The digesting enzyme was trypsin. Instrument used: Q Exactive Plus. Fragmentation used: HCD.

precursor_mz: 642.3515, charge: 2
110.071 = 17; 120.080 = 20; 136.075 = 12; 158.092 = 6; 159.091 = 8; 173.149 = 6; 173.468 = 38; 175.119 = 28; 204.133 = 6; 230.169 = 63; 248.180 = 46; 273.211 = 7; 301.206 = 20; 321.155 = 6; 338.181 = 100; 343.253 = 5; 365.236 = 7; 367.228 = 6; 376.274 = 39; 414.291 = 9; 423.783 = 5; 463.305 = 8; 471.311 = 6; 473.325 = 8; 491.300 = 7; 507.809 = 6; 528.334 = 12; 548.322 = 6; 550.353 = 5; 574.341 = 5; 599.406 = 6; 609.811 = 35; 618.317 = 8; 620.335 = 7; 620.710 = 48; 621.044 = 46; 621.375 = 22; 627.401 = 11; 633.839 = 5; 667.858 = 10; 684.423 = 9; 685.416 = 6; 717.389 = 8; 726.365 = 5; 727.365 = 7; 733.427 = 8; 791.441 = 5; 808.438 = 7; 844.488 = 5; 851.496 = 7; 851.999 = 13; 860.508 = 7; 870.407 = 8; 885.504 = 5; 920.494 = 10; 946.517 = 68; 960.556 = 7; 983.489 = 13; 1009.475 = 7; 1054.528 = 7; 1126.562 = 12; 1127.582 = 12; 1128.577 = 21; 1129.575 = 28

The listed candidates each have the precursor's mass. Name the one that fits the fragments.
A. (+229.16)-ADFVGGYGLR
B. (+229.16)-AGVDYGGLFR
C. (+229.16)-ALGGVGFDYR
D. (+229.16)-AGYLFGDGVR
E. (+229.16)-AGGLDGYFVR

The answer is C.

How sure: 99%
Fragment ions:
175.119 y(1)
338.181 y(2)
870.407 y(8)
983.489 y(9)
301.206 b(1)
414.291 b(2)
471.311 b(3)
528.334 b(4)
627.401 b(5)
684.423 b(6)
946.517 b(8)
158.092 y(1)-NH3
321.155 y(2)-NH3
273.211 a(1)
599.406 a(5)
633.839 precursor-NH3^2
120.080 Imm-F
136.075 Imm-Y
230.169 cleaved tag